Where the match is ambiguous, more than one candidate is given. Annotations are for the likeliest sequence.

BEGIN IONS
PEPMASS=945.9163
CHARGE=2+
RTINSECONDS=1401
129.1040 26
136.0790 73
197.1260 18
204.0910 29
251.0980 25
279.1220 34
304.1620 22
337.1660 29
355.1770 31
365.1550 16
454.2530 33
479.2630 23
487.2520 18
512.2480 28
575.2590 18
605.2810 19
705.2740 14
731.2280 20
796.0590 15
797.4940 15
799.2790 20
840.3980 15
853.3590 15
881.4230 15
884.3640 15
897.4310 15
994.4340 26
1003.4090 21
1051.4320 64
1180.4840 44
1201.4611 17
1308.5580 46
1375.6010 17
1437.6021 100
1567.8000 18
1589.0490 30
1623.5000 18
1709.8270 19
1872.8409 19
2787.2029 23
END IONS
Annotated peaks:
304.1620: y2 +RE
605.2810: y4 +WD
994.4340: y7 +PEY
1051.4320: y8 +G
1180.4840: y9 +E
1308.5580: y10 +Q
1437.6021: y11 +E
355.1770: b3 +APW
454.2530: b4 +V
840.3980: b7 +EQE
897.4310: b8 +G
853.3590: y13-NH3^2
337.1660: b3-H2O
136.0790: immonium Y
Leading candidate: APWVEQEGPEYWDRE
Certainty: 99%
PTMs: none
Chemical formula: C86H115N21O28
Intensity explained: 50%
Bonds covered: 8 of 14
Neutral mass: 1889.818 Da

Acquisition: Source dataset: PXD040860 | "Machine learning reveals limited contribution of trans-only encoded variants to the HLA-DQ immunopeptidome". Source organism: Homo sapiens. HLA-DQ affinity purification with SPVL3 antibody from cell pellets, acid elution, offline C18 RP-HPLC fractionation at pH 2 (2-min fractions), with iRT peptides added; nanoLC C18 gradient, TripleTOF 5600, positive mode IDA with CID. Recorded for this sample: run type: fraction series; strain: IHW09093; material: HLA-homozygous B lymphoblastoid cells; medium: RPMI with 15% fetal bovine serum and sodium pyruvate; extract: HLA-DQ-bound peptides (SPVL3 antibody affinity eluate); fraction: RP-HPLC fraction 24. Protease treatment was omitted before the peptides were measured. Spectra from TripleTOF 5600.